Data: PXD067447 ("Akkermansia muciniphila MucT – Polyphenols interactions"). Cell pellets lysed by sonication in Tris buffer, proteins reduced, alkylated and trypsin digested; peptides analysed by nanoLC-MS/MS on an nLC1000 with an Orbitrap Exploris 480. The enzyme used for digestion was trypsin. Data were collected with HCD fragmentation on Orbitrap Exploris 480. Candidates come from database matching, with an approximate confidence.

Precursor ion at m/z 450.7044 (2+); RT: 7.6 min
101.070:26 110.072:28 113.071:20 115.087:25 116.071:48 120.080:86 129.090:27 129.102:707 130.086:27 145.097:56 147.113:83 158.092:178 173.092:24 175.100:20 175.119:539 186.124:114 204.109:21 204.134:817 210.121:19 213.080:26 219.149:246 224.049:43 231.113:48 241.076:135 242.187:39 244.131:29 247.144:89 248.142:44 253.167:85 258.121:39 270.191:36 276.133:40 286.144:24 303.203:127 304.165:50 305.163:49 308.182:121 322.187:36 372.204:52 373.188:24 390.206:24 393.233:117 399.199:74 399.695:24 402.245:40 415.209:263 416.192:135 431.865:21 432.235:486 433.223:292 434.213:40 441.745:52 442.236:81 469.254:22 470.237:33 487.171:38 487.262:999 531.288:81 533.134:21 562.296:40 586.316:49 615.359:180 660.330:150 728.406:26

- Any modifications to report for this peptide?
  No.

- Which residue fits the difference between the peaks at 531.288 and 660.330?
  A difference of 129.042 is observed; it matches glutamate (E), residue mass 129.043.

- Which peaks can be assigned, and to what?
  175.119: y1+, 402.245: y4+, 531.288: y5+, 660.330: y6+, 399.199: y7++, 241.076: b2+, 158.092: y1-NH3+, 270.191: y2-H2O+, 213.080: a2+, 110.072: imm. H

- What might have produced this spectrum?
  CHEEGGLR (98%)

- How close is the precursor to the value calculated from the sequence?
  With a calculated m/z of 450.7033, the error comes to +2.5 ppm.

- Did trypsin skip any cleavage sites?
  Missed sites: 0.